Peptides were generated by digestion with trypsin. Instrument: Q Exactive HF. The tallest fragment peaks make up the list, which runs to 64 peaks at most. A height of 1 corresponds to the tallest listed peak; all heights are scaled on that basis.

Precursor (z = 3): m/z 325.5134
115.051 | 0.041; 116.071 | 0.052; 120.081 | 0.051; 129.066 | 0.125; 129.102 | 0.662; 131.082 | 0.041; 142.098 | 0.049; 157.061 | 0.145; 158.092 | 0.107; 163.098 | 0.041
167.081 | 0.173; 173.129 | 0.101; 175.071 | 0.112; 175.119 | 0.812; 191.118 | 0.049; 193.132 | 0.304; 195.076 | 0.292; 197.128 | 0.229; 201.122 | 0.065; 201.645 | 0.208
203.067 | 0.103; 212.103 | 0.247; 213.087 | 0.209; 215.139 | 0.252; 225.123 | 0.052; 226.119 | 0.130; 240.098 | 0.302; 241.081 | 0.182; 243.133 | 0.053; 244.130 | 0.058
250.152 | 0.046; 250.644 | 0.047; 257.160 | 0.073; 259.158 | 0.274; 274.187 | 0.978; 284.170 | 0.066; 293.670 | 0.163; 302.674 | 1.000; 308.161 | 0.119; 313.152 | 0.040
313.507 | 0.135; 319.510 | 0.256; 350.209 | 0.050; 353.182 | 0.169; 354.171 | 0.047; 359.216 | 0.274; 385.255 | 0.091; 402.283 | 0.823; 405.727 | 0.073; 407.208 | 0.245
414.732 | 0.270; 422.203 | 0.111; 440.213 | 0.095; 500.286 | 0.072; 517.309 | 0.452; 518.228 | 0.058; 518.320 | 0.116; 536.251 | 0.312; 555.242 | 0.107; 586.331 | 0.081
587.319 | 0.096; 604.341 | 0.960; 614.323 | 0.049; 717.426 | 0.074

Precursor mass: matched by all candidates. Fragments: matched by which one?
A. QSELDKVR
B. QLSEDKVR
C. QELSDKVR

Choice C, QELSDKVR. For the b and y ions, the match counts are 6 for A, 6 for B and 10 for C.

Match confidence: 0.99
Interpreted peaks:
158.092  y1-NH3+
173.129  internal-LS-CO
175.071  internal-SD-CO
175.119  y1+
193.132  y3-NH3++
201.122  internal-LS
201.645  y3++
203.067  internal-SD
215.139  internal-EL-CO
225.123  internal-EL-H2O
240.098  b2-H2O+
241.081  b2-NH3+
243.133  internal-EL
244.130  internal-DK
250.152  y4-H2O++
250.644  y4-NH3++
257.160  y2-NH3+
259.158  y4++
274.187  y2+
293.670  y5-H2O++
302.674  y5++
319.510  prec-H2O+++
350.209  y6-H2O++
353.182  b3-H2O+
359.216  y6++
385.255  y3-NH3+
402.283  y3+
414.732  y7-H2O++
440.213  b4-H2O+
500.286  y4-NH3+
517.309  y4+
555.242  b5-H2O+
586.331  y5-H2O+
587.319  y5-NH3+
604.341  y5+
717.426  y6+